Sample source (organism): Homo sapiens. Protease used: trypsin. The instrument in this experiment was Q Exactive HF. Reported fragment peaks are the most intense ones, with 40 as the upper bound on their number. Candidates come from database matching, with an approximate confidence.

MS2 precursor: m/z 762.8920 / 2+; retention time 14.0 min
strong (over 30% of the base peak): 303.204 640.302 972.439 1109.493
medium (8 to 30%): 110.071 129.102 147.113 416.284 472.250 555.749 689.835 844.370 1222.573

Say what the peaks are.
| m/z | ion |
|---|---|
| 147.11 | y1 |
| 303.20 | y3 |
| 416.28 | y4 |
| 472.25 | b4 |
| 844.37 | b7 |
| 972.44 | b8 |
| 1109.49 | b9 |
| 1222.57 | b10 |
| 640.30 | b11²⁺ |
| 689.84 | b12²⁺ |
| 129.10 | y1-H2O |
| 110.07 | Imm-H |

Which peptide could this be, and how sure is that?
LRSDENEQHLGVK
Certainty: 99%

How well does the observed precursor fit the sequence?
The calculated m/z is 762.8919, so the error is +0.1 ppm.